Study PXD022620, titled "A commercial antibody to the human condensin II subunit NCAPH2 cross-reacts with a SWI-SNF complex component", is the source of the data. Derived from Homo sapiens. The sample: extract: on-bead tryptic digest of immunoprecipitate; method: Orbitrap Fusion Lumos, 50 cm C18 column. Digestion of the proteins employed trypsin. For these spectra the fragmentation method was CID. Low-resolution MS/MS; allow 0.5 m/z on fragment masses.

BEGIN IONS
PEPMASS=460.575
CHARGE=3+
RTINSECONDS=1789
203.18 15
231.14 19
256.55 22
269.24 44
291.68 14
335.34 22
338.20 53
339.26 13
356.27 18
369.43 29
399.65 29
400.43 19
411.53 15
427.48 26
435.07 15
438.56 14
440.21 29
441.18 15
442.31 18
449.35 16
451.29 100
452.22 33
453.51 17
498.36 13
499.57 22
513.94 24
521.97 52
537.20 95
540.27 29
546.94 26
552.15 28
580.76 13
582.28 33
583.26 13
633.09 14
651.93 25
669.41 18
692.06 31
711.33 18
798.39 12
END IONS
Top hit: VRQGVEEMLYR (99%)
Calculated monoisotopic mass: 1378.7027 Da | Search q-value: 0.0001 | Stretches of unproven order: V1-V5, Y10-R11
Labelled peaks: 451.29 = y(3), 338.20 = y(2), 521.97 = b(9) 2+, 452.22 = y(3) iso1, 582.28 = y(4), 540.27 = b(5), 399.65 = b(7) 2+, 335.34 = b(6) 2+, 669.41 = b(6), 711.33 = y(5), 356.27 = a(3) or y(5) 2+, 291.68 = y(4) 2+, 583.26 = y(4) iso1, 798.39 = b(7)